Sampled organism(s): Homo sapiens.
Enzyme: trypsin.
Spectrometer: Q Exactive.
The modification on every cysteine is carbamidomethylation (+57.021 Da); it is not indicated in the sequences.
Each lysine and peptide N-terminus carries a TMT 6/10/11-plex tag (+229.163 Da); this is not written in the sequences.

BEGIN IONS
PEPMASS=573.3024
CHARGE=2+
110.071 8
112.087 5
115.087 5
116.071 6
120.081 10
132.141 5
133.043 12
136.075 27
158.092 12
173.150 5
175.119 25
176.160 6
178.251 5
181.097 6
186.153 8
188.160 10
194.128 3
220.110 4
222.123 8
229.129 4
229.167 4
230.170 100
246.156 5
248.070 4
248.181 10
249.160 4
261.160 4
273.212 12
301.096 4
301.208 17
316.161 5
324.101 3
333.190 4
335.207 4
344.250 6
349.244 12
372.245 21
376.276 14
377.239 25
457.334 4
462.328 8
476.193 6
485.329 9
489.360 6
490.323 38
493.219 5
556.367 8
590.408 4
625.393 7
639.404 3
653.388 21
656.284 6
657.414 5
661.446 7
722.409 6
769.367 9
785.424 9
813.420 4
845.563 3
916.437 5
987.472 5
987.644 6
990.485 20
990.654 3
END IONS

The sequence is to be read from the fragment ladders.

With m/z 573.3024 and charge 2+, the precursor has a neutral mass of 1144.590 Da.

Stepping through the y ions from the C-terminus, beginning from water plus a proton (19.018):
y1 175.119: +156.101 = R
y2 246.156: +71.037 = A
y3 333.190: +87.034 = S
y4 493.219: +160.029 = C(+57.02)
y5 656.284: +163.065 = Y
y6 769.367: +113.083 = L/I
Between the last y ion and the whole peptide (MH+): 376.23 = F with the terminal +229.16

b ions in order from the N-terminus, measured from a proton (1.007):
b1 377.239: +376.232 = F with the terminal +229.16
b2 490.323: +113.084 = L/I
b3 653.388: +163.065 = Y
b4 813.420: +160.032 = C(+57.02)
Gap from the last b ion to MH+ - H2O: 314.17 = a gap that this step does not resolve

The match is the peptide FLYCSAR. Its calculated mass is 1144.590 Da. The steps do not tell L from I, so the letters chosen there are not shown by the ladders.

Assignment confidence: confident
Peaks accounted for:
  175.119 y1+
  246.156 y2+
  333.190 y3+
  493.219 y4+
  656.284 y5+
  769.367 y6+
  377.239 b1+
  490.323 b2+
  653.388 b3+
  813.420 b4+
  158.092 y1-NH3+
  229.129 y2-NH3+
  316.161 y3-NH3+
  476.193 y4-NH3+
  349.244 a1+
  462.328 a2+
  625.393 a3+
  785.424 a4+
  112.087 immonium R-NH3
  120.081 immonium F
  133.043 immonium C(cam)
  136.075 immonium Y
  230.170 cleaved tag